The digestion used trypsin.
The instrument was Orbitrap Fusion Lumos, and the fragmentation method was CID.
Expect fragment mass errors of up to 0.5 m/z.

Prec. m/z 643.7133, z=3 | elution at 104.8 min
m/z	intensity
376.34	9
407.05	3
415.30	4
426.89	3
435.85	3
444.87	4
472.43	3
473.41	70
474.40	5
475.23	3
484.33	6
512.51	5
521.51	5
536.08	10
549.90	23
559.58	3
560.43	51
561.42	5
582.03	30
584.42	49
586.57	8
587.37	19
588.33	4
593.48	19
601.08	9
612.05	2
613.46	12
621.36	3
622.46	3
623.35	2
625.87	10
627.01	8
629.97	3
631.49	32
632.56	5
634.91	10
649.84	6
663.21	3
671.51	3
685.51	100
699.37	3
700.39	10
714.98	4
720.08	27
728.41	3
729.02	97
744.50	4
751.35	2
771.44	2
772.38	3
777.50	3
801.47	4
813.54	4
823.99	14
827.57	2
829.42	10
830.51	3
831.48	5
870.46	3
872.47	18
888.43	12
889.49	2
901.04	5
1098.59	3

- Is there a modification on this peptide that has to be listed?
  Yes, this peptide carries a TMT 6/10/11-plex tag on the N-terminus and a TMT 6/10/11-plex tag on K14.

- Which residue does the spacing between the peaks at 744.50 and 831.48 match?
  The gap is 86.98, which matches serine (S), residue mass 87.03.

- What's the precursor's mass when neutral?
  It is 1928.118 Da, since (m/z − 1.00728) × 3 gives that value.

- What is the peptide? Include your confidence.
  1) [TMT6plex]-HYGITSPISLASPK[TMT6plex]	high

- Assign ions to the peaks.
  376.34 [y1], 473.41 [y2], 560.43 [y3], 631.49 [y4], 744.50 [y5], 831.48 [y6], 521.51 [y8^2+], 587.37 [b3], 801.47 [b5], 888.43 [b6], 1098.59 [b8], 549.90 [b8^2+], 593.48 [b9^2+], 685.51 [b11^2+], 729.02 [b12^2+], 777.50 [b13^2+], 613.46 [y4-18], 813.54 [y6-18], 584.42 [b9-18^2+], 720.08 [b12-18^2+], 700.39 [b4 or y12^2+], 474.40 [y2 M+1], 561.42 [y3 M+1], 588.33 [b3 M+1], 632.56 [y4 M+1], 889.49 [b6 M+1]